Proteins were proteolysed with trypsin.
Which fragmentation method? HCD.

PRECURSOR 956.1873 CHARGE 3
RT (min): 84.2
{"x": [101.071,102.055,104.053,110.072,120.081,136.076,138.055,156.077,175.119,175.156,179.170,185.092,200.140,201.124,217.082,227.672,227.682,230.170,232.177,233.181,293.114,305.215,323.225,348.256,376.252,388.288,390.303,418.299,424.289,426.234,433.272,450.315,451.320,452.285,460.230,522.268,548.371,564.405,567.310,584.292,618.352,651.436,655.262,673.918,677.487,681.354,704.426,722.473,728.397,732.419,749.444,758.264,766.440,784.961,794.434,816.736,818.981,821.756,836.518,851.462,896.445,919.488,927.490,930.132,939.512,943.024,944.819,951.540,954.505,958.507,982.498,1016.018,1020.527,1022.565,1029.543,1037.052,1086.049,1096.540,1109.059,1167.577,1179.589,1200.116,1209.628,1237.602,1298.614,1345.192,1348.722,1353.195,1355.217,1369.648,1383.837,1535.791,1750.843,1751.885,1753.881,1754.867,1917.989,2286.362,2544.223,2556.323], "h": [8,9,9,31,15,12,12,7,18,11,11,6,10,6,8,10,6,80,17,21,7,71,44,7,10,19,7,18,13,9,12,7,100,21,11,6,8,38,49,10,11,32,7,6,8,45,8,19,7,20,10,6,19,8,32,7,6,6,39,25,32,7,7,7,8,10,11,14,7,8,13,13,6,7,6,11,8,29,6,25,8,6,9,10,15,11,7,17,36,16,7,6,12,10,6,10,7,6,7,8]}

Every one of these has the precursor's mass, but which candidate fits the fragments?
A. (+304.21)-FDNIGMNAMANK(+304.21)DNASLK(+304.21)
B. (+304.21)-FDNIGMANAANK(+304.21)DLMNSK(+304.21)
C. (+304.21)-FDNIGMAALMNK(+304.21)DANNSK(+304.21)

Result: A, (+304.21)-FDNIGMNAMANK(+304.21)DNASLK(+304.21). Per candidate, the matched b and y ions number 23 for A, 10 for B and 10 for C.

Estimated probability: 0.99
Matched peaks: [(451.32, "y1"), (564.41, "y2"), (651.44, "y3"), (722.47, "y4"), (836.52, "y5"), (951.54, "y6"), (1383.84, "y7"), (749.44, "y8++"), (784.96, "y9++"), (943.02, "y12++"), (1037.05, "y14++"), (452.29, "b1"), (567.31, "b2"), (681.35, "b3"), (794.43, "b4"), (851.46, "b5"), (982.50, "b6"), (1096.54, "b7"), (1167.58, "b8"), (1298.61, "b9"), (1369.65, "b10"), (958.51, "b12++"), (1016.02, "b13++"), (1200.12, "b17-NH3++"), (424.29, "a1"), (766.44, "a4"), (954.51, "a6"), (201.12, "internal SL"), (104.05, "Imm-M"), (120.08, "Imm-F"), (305.22, "tag ion")]